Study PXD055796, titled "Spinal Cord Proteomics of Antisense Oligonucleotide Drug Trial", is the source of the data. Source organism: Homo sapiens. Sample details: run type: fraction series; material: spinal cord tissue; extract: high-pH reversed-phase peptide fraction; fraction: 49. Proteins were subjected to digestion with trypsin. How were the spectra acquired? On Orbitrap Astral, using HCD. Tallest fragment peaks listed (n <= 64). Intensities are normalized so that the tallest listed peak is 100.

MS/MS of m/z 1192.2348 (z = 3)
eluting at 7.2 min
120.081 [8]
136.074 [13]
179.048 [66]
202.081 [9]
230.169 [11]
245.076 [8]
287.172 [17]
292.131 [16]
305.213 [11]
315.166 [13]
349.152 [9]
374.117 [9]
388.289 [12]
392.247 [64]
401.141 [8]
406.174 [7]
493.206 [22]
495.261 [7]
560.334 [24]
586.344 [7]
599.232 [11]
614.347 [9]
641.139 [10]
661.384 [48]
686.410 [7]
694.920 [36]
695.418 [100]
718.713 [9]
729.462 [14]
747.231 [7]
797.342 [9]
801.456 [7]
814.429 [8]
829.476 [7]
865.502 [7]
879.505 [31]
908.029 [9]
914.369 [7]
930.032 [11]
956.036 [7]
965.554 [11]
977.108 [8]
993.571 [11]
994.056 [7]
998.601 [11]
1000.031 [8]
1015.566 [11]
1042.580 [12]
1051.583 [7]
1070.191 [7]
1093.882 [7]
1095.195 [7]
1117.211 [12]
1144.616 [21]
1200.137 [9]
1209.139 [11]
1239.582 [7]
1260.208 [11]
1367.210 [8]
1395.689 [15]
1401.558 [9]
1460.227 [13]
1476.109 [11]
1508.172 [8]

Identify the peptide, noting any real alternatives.
* (tmtpro)-SPATPQAK(tmtpro)PDGVTATAADEEEDEYSGGLC(cam) 0.99

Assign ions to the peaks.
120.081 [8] [?]
136.074 [13] [imm. Y]
179.048 [66] [y1+]
202.081 [9] [internal SGG]
230.169 [11] [?]
245.076 [8] [internal DE]
287.172 [17] [?]
292.131 [16] [y2+]
305.213 [11] [tag ion]
315.166 [13] [internal ATAA]
349.152 [9] [y3+]
374.117 [9] [internal DEE]
388.289 [12] [?]
392.247 [64] [b1+]
401.141 [8] [?]
406.174 [7] [y4+]
493.206 [22] [y5+]
495.261 [7] [?]
560.334 [24] [b3+]
586.344 [7] [?]
599.232 [11] [?]
614.347 [9] [?]
641.139 [10] [?]
661.384 [48] [b4+]
686.410 [7] [b8-H2O++]
694.920 [36] [?]
695.418 [100] [b8++]
718.713 [9] [?]
729.462 [14] [?]
747.231 [7] [?]
797.342 [9] [?]
801.456 [7] [b10++]
814.429 [8] [?]
829.476 [7] [?]
865.502 [7] [?]
879.505 [31] [b12++]
908.029 [9] [?]
914.369 [7] [?]
930.032 [11] [b13++]
956.036 [7] [?]
965.554 [11] [b14++]
977.108 [8] [?]
993.571 [11] [?]
994.056 [7] [?]
998.601 [11] [?]
1000.031 [8] [?]
1015.566 [11] [?]
1042.580 [12] [b16-H2O++]
1051.583 [7] [b16++]
1070.191 [7] [?]
1093.882 [7] [?]
1095.195 [7] [?]
1117.211 [12] [?]
1144.616 [21] [b18++]
1200.137 [9] [b19-H2O++]
1209.139 [11] [b19++]
1239.582 [7] [?]
1260.208 [11] [?]
1367.210 [8] [?]
1395.689 [15] [b22++]
1401.558 [9] [?]
1460.227 [13] [b23++]
1476.109 [11] [?]
1508.172 [8] [y26++]

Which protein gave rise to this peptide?
Gamma-soluble NSF attachment protein (NAPG, Q99747), residues 284 to 312.

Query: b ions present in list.
b1, b3, b4, b8, b10, b12, b13, b14, b16, b18, b19, b22 and b23.

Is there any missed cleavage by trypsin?
None.

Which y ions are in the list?
y1, y2, y3, y4, y5 and y26.